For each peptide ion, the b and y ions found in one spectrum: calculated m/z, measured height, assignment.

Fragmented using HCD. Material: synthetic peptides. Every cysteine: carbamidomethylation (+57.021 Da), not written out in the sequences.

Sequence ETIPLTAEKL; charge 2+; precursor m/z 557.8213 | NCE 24
• 132.102,5 (y1)
• 231.098,12 (b2)
• 260.197,5 (y2)
• 344.182,5 (b3)
• 386.234,56 (y7++)
• 389.239,2 (y3)
• 442.776,9 (y8++)
• 460.277,6 (y4)
• 561.324,12 (y5)
• 674.408,6 (y6)
• 771.461,100 (y7)
• 855.446,2 (b8)
• 884.545,9 (y8)

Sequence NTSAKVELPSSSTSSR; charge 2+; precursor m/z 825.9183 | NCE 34
• 175.119,13 (y1)
• 216.098,31 (b2)
• 303.130,7 (b3)
• 374.167,5 (b4)
• 450.231,3 (y4)
• 502.262,5 (b5)
• 537.263,6 (y5)
• 601.330,16 (b6)
• 624.295,3 (y6)
• 639.338,8 (y12++)
• 711.327,5 (y7)
• 718.373,4 (y14++)
• 730.373,9 (b7)
• 808.380,100 (y8)
• 843.457,6 (b8)
• 921.464,38 (y9)
• 1050.506,71 (y10)
• 1149.575,63 (y11)
• 1277.670,18 (y12)
• 1348.707,9 (y13)
• 1435.739,7 (y14)

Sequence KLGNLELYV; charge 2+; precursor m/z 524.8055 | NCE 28
• 118.086,29 (y1)
• 242.186,1 (b2)
• 281.150,41 (y2)
• 328.192,5 (b6++)
• 384.734,2 (b7++)
• 413.251,1 (b4)
• 526.335,6 (b5)
• 655.377,32 (b6)
• 768.461,100 (b7)
• 931.525,43 (b8)

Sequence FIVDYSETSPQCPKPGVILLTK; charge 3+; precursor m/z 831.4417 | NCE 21
• 248.160,2 (y2)
• 261.160,89 (b2)
• 360.228,22 (b3)
• 475.255,21 (b4)
• 533.355,3 (y10++)
• 613.370,4 (y11++)
• 638.318,17 (b5)
• 725.350,7 (b6)
• 725.926,39 (y13++)
• 769.442,34 (y14++)
• 819.966,49 (y15++)
• 840.555,2 (y8)
• 854.393,6 (b7)
• 884.487,33 (y16++)
• 928.003,93 (y17++)
• 955.441,4 (b8)
• 1009.535,39 (y18++)
• 1042.473,3 (b9)
• 1067.048,80 (y19++)
• 1116.583,100 (y20++)
• 1173.125,1 (y21++)
• 1173.606,1 (b21++)

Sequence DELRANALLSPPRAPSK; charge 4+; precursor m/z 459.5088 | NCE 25
• 147.113,2 (y1)
• 245.077,17 (b2)
• 257.635,1 (b4++)
• 318.191,2 (y9+++)
• 350.175,4 (b6++)
• 355.885,3 (y10+++)
• 376.724,36 (y7++)
• 385.693,11 (b7++)
• 420.240,42 (y8++)
• 442.235,3 (b8++)
• 476.782,69 (y9++)
• 493.291,17 (y14+++)
• 530.986,100 (y15+++)
• 533.324,17 (y10++)
• 568.843,7 (y11++)
• 574.000,4 (y16+++)
• 585.299,2 (b5)
• 625.864,1 (y12++)
• 655.389,3 (y6)
• 699.342,6 (b6)
• 752.441,8 (y7)
• 770.379,21 (b7)
• 839.473,4 (y8)
• 883.463,4 (b8)